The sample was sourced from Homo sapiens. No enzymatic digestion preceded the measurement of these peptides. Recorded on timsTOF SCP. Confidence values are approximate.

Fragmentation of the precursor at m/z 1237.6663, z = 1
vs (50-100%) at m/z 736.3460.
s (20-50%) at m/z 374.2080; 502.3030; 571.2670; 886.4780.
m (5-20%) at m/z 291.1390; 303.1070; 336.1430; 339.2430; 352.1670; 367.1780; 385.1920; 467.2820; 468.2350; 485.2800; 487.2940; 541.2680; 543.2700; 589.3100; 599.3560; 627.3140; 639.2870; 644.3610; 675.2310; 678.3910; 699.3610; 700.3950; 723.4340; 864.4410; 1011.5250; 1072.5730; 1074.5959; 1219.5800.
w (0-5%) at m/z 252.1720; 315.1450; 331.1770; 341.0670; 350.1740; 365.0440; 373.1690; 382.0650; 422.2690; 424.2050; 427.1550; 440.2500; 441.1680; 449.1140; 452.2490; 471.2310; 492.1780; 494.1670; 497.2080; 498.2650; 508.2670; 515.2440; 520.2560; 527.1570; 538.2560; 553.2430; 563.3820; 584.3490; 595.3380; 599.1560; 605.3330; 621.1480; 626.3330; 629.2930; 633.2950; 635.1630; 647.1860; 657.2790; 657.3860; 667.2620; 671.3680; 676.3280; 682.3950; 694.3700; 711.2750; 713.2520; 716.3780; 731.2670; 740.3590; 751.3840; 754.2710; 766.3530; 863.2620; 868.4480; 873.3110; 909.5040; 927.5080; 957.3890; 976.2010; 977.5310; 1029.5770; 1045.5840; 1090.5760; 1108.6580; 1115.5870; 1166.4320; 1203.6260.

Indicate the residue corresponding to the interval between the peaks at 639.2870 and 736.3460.
Peak-to-peak difference 97.0590; matches proline (P), residue mass 97.0528.

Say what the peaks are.
352.1670 y2 +WF, 538.2560 y3 +W, 639.2870 y4 +T, 736.3460 y5 +P, 864.4410 y6 +K, 977.5310 y7 +L, 1074.5959 y8 +P, 374.2080 b3 +YPL, 502.3030 b4 +K, 599.3560 b5 +P, 700.3950 b6 +T, 886.4780 b7 +W, 1072.5730 b8 +W, 485.2800 b4-NH3, 682.3950 b6-H2O, 868.4480 b7-H2O, 339.2430 int PLK, 367.1780 int PTW-H2O, 373.1690 int WW, 385.1920 int PTW, 571.2670 int PTWW

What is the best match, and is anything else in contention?
YPLKPTWWF, 0.99

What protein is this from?
Sodium/potassium-transporting ATPase subunit alpha-1 (ATP1A1, P05023), residues 981 to 989.

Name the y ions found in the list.
y2, y3, y4, y5, y6, y7 and y8.